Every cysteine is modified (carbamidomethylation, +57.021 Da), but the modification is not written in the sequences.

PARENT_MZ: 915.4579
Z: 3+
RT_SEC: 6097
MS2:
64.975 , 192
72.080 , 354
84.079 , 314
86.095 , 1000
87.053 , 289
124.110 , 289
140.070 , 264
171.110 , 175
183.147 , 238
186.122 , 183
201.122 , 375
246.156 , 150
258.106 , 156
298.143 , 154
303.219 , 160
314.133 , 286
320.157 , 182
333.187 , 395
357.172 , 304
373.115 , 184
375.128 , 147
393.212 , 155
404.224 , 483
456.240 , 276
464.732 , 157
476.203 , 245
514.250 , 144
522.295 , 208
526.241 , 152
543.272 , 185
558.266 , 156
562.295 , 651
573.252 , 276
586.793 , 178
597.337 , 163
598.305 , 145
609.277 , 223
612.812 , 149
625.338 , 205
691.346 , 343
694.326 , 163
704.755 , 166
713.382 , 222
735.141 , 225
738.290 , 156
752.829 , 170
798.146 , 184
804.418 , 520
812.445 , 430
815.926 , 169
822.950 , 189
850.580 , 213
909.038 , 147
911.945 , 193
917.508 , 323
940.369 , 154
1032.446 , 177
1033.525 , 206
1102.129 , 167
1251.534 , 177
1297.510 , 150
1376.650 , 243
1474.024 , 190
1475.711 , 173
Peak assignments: 246.16 (y2 +AR) | 333.19 (y3 +S) | 404.22 (y4 +A) | 562.30 (y6 +GT) | 691.35 (y7 +E) | 804.42 (y8 +I) | 917.51 (y9 +I) | 1376.65 (y13) | 1475.71 (y14 +V) | 456.24 (b4) | 543.27 (b5 +S) | 713.38 (b7 +VA) | 812.45 (b8 +V) | 526.24 (b5-17) | 201.12 (a2) | 72.08 (Imm-V) | 86.10 (Imm-L/I)
Likeliest peptide: DLNLSVAVDDLNVTNEDIIEGTASAR
How sure: 99%
Formula: C114H190N32O46
Calculated monoisotopic mass: 2743.3512 Da
Backbone bonds with an ion: 13 of 25
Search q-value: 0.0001
Species: Haloferax mediterranei
Measured neutral mass: 2743.352 Da
Residues whose order the peaks leave open: D1-L4, V6-A7, D9-N12, T14-D17, G21-T22, A25-R26

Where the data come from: Species: Haloferax mediterranei ATCC 33500. The digesting enzyme was trypsin. The fragments were produced by CID.